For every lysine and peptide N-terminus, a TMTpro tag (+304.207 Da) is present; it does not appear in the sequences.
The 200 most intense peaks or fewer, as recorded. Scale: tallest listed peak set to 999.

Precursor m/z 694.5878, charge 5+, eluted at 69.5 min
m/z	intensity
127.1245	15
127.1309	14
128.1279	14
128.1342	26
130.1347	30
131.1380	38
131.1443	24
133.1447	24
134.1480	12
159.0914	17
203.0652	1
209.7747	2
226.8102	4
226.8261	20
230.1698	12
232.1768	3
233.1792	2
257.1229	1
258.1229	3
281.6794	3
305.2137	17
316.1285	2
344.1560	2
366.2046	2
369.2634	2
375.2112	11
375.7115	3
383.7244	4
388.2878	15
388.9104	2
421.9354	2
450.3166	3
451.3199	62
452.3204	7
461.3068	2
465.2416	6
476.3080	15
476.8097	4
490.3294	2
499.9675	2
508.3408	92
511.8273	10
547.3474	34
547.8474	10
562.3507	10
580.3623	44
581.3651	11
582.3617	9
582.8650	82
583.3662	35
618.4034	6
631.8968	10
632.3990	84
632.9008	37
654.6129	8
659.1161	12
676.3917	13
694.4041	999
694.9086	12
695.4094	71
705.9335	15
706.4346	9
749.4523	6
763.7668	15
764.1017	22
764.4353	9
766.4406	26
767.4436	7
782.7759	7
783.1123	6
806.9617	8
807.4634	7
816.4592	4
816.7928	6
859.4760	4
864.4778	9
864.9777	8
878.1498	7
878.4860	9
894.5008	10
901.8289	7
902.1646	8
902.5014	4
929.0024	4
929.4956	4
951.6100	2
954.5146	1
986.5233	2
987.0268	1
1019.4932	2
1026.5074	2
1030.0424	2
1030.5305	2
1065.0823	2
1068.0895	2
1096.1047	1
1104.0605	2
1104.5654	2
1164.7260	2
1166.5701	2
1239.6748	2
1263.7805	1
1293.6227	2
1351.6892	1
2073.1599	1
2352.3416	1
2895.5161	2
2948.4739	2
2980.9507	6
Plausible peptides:
  KVDAAAVFSDDEKGTQGAWEK: 99%
Mods: only the fixed ones
Calculated monoisotopic mass: 3467.9043 Da
Mass error: -0.5 ppm
Intensity explained: 41%
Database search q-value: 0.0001
Protein: Alkylphosphonate ABC tranporter (phoD, Q6MPJ4)
Species: Bdellovibrio bacteriovorus
Fragment ions: y(1) +K 451.3199 | y(2) +E 580.3623 | y(3) +W 766.4406 | y(3)^2+ 383.7244 | y(5) +GA 894.5008 | y(12)^2+ 986.5233 | y(13)^2+ +S 1030.0424 | b(1)^2+ +K 369.2634 | b(3) +VD 951.6100 | b(3)^2+ 476.3080 | b(4)^2+ +A 511.8273 | b(5)^2+ +A 547.3474 | b(6) +A 1164.7260 | b(6)^2+ 582.8650 | b(7) +V 1263.7805 | b(7)^2+ 632.3990 | b(8)^2+ +F 705.9335 | b(9)^2+ +S 749.4523 | b(10)^2+ +D 806.9617 | b(11)^2+ +D 864.4778 | b(12)^2+ +E 929.0024 | b(13)^3+ +K 763.7668 | b(14)^3+ +G 782.7759 | b(15)^3+ +T 816.4592 | b(17)^3+ +QG 878.1498 | b(18)^3+ +A 901.8289 | y(2)-18 562.3507 | y(2)-18^2+ 281.6794 | y(3)-17^2+ 375.2112 | internal-SD 203.0652 | internal-QGA 257.1229 | internal-AW 258.1229 | internal-WE 316.1285 | internal-GTQG 344.1560 | internal-KG 490.3294 | imm. W 159.0914 | tag ion 305.2137 | reporter 127.1245 | reporter 127.1309 | reporter 128.1279 | reporter 128.1342 | reporter 130.1347 | reporter 131.1380 | reporter 131.1443 | reporter 133.1447 | reporter 134.1480 | y(3)-17^2+ isotope 375.7115 | y(1) isotope 452.3204 | b(3)^2+ isotope 476.8097 | b(5)^2+ isotope 547.8474 | y(2) isotope 581.3651 | b(6)^2+ isotope 583.3662 | b(7)^2+ isotope 632.9008 | b(8)^2+ isotope 706.4346 | b(13)^3+ isotope 764.1017 | b(13)^3+ 2nd isotope 764.4353 | y(3) isotope 767.4436 | b(14)^3+ isotope 783.1123 | b(10)^2+ isotope 807.4634 | b(15)^3+ isotope 816.7928 | b(11)^2+ isotope 864.9777 | b(17)^3+ isotope 878.4860 | b(18)^3+ isotope 902.1646 | b(18)^3+ 2nd isotope 902.5014 | y(12)^2+ isotope 987.0268

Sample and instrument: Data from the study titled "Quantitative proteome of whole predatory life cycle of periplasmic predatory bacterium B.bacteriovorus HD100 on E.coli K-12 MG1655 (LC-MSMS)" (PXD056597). The origin of the sample is Bdellovibrio bacteriovorus HD100. Conditions of this sample: strain: HD100 and K-12 MG1655; material: cell pellet; genotype: wild type; medium: Ca/HEPES buffer. Protease used: trypsin. The experiment used Orbitrap Fusion Lumos as its mass spectrometer.